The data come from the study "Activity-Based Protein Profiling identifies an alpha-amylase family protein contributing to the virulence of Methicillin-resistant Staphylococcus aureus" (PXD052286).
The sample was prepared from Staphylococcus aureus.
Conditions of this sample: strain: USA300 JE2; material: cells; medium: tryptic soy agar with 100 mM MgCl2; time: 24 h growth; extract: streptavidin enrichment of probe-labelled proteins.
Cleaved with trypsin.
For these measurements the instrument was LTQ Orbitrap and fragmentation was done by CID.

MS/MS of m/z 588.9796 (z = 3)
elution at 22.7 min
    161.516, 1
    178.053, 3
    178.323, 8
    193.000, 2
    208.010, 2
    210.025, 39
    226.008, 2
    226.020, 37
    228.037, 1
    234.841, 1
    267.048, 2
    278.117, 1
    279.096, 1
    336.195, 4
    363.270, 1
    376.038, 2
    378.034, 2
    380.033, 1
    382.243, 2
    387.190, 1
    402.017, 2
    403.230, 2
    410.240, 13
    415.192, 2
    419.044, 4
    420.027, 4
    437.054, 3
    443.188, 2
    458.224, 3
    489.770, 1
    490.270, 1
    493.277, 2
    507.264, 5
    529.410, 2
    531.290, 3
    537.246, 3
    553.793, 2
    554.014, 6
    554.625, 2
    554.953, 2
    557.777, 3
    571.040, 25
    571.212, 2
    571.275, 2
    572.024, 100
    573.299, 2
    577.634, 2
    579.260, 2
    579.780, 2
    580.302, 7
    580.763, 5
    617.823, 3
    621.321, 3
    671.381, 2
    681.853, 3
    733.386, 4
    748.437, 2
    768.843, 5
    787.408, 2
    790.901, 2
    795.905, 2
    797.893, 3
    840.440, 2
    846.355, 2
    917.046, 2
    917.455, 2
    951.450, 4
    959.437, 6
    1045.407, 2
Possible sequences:
#1 IAVLHDVTEQQQVER 0.60
#2 something else 0.40
Precursor neutral mass: 1763.917 Da
Identified fragments: {"y(3)": 403.230, "b(9)++": 489.770, "b(9)++ isotope": 490.270, "y(4)": 531.290, "b(10)++": 553.793, "b(11)++": 617.823, "b(12)++": 681.853, "b(7)": 748.437, "y(6)": 787.408, "y(13)++": 790.901, "b(14)++": 795.905}